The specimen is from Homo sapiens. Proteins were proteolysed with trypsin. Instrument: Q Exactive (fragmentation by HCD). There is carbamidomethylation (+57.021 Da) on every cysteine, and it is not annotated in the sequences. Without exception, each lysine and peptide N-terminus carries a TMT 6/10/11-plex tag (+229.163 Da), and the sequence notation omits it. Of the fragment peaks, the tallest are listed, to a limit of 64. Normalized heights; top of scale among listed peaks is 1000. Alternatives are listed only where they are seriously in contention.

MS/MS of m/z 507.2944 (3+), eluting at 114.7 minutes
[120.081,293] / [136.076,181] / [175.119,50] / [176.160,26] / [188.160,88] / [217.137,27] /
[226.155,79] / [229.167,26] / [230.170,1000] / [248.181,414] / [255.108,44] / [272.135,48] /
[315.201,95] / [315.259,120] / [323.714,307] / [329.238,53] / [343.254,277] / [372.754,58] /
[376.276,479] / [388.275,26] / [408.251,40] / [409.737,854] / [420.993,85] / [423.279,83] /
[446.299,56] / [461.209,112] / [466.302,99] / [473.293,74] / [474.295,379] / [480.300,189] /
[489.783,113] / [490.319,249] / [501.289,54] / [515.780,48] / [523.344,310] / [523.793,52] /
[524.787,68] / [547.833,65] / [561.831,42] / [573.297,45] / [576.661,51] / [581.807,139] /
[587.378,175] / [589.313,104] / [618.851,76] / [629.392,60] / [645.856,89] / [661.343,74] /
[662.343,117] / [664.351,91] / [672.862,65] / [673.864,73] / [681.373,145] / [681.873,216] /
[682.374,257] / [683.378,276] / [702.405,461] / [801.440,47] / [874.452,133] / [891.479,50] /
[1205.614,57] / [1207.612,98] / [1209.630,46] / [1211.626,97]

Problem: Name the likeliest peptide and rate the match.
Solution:
#1 LMLDGDRNK | 99%

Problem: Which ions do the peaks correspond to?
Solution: whole tag = 230.170 | int DR = 272.135 | y3-NH3 2+ = 315.201 | a1 = 315.259 | y3 2+ = 323.714 | b1 = 343.254 | y1 = 376.276 | y5 2+ = 409.737 | a2 = 446.299 | y2-NH3 = 473.293 | b2 = 474.295 | y2 = 490.319 | parent-H2O 3+ = 501.289 | b7 2+ = 515.780 | y7 2+ = 523.793 | b3 = 587.378 | y8 2+ = 589.313 | y3-NH3 = 629.392 | b4 = 702.405 | y5-NH3 = 801.440 | b6 = 874.452

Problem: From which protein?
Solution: Plastin-3 (PLS3, P13797), residues 60 to 68.

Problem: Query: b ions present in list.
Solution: b1, b2, b3, b4, b6 and b7.

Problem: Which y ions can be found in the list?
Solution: y1, y2, y3, y5, y7 and y8.

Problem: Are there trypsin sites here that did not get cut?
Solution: The sequence shows 1: after R7.